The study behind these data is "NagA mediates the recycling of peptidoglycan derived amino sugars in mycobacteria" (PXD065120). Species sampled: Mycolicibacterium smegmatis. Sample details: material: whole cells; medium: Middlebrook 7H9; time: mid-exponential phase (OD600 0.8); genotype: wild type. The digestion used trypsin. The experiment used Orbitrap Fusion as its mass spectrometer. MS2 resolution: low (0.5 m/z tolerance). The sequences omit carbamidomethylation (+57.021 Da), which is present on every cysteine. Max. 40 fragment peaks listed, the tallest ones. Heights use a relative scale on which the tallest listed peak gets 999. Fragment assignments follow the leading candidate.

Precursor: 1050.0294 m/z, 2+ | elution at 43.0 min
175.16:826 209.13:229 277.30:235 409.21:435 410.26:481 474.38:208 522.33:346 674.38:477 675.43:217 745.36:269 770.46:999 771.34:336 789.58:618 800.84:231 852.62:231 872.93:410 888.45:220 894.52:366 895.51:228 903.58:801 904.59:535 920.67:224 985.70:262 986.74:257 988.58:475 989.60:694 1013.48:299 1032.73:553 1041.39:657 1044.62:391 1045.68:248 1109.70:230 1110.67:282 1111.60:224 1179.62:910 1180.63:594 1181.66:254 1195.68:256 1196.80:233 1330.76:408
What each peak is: 175.16 [y1 +R], 474.38 [y4 +VAE], 674.38 [y6 +AE], 989.60 [y9 +LSD], 903.58 [y17++], 409.21 [b3 +HRD], 522.33 [b4 +L], 1013.48 [b9], 1110.67 [b10 +P], 277.30 [b2-NH3], 770.46 [b7-NH3], 1195.68 [a11], 789.58 [y15++ or y7], 1041.39 [p-H2O++], 675.43 [y6 isotope], 771.34 [b7-NH3 isotope], 1111.60 [b10 isotope]
Best candidate: HRDLPPAPEPLSDAEVAER
Probability: 99%
Molecular formula: C90H143N27O31; Calculated mass: 2098.0443 Da; Explained intensity: 49%; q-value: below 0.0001; Protein match: ATP/GTP-binding integral membrane protein (MSMEG_2788, A0QW31); Position in protein: 217-235; Organism: Mycolicibacterium smegmatis; Precursor neutral mass: 2098.044 Da